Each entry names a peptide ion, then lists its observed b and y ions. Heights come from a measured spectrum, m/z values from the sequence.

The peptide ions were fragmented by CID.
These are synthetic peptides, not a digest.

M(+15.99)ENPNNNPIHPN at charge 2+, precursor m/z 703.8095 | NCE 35
230.114 / 123 = y2
277.085 / 181 = b2
346.180 / 3 = y6++
367.172 / 153 = y3
391.128 / 304 = b3
403.201 / 2 = y7++
460.223 / 4 = y8++
480.257 / 21 = y4
488.181 / 19 = b4
508.749 / 130 = y9++
565.771 / 330 = y10++
577.309 / 999 = y5
589.256 / 117 = b10++
602.224 / 64 = b5
630.292 / 26 = y11++
637.783 / 174 = b11++
691.352 / 199 = y6
716.267 / 104 = b6
805.395 / 93 = y7
830.310 / 537 = b7
919.438 / 60 = y8
927.362 / 15 = b8
1016.491 / 984 = y9
1040.447 / 183 = b9
1130.534 / 244 = y10
1177.505 / 374 = b10
1259.576 / 5 = y11

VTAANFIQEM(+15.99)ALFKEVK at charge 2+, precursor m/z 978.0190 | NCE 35
343.198 / 52 = b4
375.224 / 163 = y3
457.241 / 93 = b5
491.276 / 20 = y8++
503.319 / 316 = y4
604.309 / 158 = b6
650.387 / 547 = y5
676.368 / 32 = y11++
717.393 / 195 = b7
749.902 / 142 = y12++
763.471 / 303 = y6
806.924 / 370 = y13++
834.508 / 307 = y7
842.442 / 670 = y14++
855.432 / 147 = b15++
877.961 / 608 = y15++
904.966 / 146 = b16++
981.544 / 26 = y8
1110.586 / 550 = y9
1121.530 / 56 = b10
1192.567 / 159 = b11
1238.645 / 999 = y10
1305.651 / 210 = b12
1351.729 / 830 = y11
1452.719 / 185 = b13
1498.797 / 363 = y12
1580.814 / 45 = b14
1612.840 / 172 = y13
1683.877 / 30 = y14
1709.857 / 272 = b15
1754.915 / 35 = y15
1808.925 / 113 = b16

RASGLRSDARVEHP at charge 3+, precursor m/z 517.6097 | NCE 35
158.092 / 1 = b3++
228.146 / 3 = b2
241.124 / 1 = y4++
243.145 / 1 = b5++
253.130 / 22 = y2
315.178 / 3 = b3
321.196 / 36 = b6++
354.693 / 29 = y6++
364.712 / 12 = b7++
372.199 / 3 = b4
382.172 / 4 = y3
422.225 / 270 = b8++
455.723 / 8 = y8++
457.744 / 13 = b9++
481.241 / 9 = y4
485.283 / 999 = b5
533.773 / 1 = y9++
535.794 / 16 = b10++
585.329 / 25 = b11++
590.315 / 7 = y10++
618.826 / 6 = y11++
637.342 / 4 = y5
641.384 / 113 = b6
649.850 / 142 = b12++
662.342 / 8 = y12++
697.860 / 45 = y13++
708.379 / 123 = y6
718.379 / 151 = b13++
728.416 / 7 = b7
823.406 / 6 = y7
843.443 / 8 = b8
910.438 / 10 = y8
914.480 / 1 = b9
1066.539 / 1 = y9
1179.623 / 1 = y10

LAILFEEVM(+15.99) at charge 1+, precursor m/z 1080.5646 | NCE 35
394.164 / 7 = y3
411.297 / 18 = b4
523.207 / 53 = y4
558.365 / 67 = b5
670.275 / 131 = y5
687.408 / 157 = b6
783.359 / 144 = y6
816.450 / 493 = b7
896.443 / 79 = y7
915.519 / 999 = b8
967.480 / 3 = y8

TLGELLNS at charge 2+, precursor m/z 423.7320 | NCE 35
215.139 / 999 = b2
220.093 / 145 = y2
272.160 / 39 = b3
333.177 / 68 = y3
401.203 / 739 = b4
446.261 / 79 = y4
514.287 / 112 = b5
575.304 / 7 = y5
627.371 / 294 = b6
632.325 / 819 = y6
741.414 / 127 = b7
745.409 / 52 = y7

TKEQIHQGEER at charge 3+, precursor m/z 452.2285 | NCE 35
175.119 / 87 = y1
217.106 / 3 = y3++
230.150 / 125 = b2
244.129 / 7 = b4++
245.616 / 11 = y4++
300.671 / 91 = b5++
304.162 / 529 = y2
309.646 / 13 = y5++
359.193 / 139 = b3
369.201 / 151 = b6++
378.175 / 226 = y6++
433.204 / 171 = y3
433.230 / 171 = b7++
434.717 / 782 = y7++
490.226 / 292 = y4
526.262 / 270 = b9++
563.268 / 999 = y9++
590.783 / 90 = b10++
600.335 / 83 = b5
618.284 / 229 = y5
627.315 / 141 = y10++
737.394 / 52 = b6
755.343 / 37 = y6
865.453 / 4 = b7
868.427 / 20 = y7

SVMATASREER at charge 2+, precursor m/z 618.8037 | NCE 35
175.119 / 45 = y1
187.108 / 31 = b2
304.162 / 679 = y2
318.148 / 61 = b3
338.672 / 7 = y5++
374.191 / 24 = y6++
389.185 / 27 = b4
424.715 / 24 = y7++
433.204 / 56 = y3
460.233 / 52 = y8++
467.227 / 3 = b9++
490.233 / 17 = b5
525.753 / 148 = y9++
531.748 / 14 = b10++
561.270 / 29 = b6
575.288 / 37 = y10++
589.305 / 26 = y4
648.302 / 4 = b7
676.337 / 24 = y5
747.374 / 46 = y6
804.403 / 93 = b8
848.422 / 37 = y7
919.459 / 31 = y8
933.446 / 999 = b9
1050.500 / 24 = y9
1062.488 / 376 = b10
1149.568 / 1 = y10

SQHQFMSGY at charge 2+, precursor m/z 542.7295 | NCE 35
182.081 / 408 = y1
216.098 / 20 = b2
239.103 / 383 = y2
241.111 / 3 = b4++
314.646 / 3 = b5++
326.135 / 463 = y3
353.157 / 56 = b3
380.166 / 7 = b6++
423.682 / 46 = b7++
435.184 / 73 = y7++
452.193 / 174 = b8++
457.175 / 251 = y4
481.215 / 142 = b4
499.213 / 9 = y8++
604.244 / 95 = y5
628.284 / 352 = b5
732.302 / 65 = y6
759.324 / 999 = b6
846.356 / 529 = b7
869.361 / 66 = y7
903.378 / 345 = b8
997.420 / 1 = y8

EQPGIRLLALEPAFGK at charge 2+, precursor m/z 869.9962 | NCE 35
258.108 / 6 = b2
351.203 / 139 = y3
355.161 / 3 = b3
412.183 / 4 = b4
422.240 / 32 = y4
454.272 / 4 = b8++
473.274 / 1 = y9++
519.293 / 629 = y5
525.267 / 8 = b5
546.332 / 14 = b10++
607.866 / 4 = y11++
648.335 / 127 = y6
659.380 / 12 = b12++
664.408 / 5 = y12++
681.368 / 30 = b6
692.919 / 6 = y13++
694.898 / 33 = b13++
741.446 / 683 = y14++
761.419 / 66 = y7
768.433 / 28 = b14++
794.452 / 29 = b7
796.943 / 270 = b15++
805.475 / 263 = y15++
832.456 / 139 = y8
907.536 / 132 = b8
945.540 / 38 = y9
978.573 / 82 = b9
1058.625 / 35 = y10
1091.657 / 323 = b10
1214.726 / 37 = y11
1220.700 / 999 = b11
1317.753 / 9 = b12
1327.810 / 4 = y12
1384.831 / 14 = y13
1388.790 / 149 = b13
1481.884 / 120 = y14
1535.858 / 144 = b14
1592.880 / 49 = b15
1609.942 / 3 = y15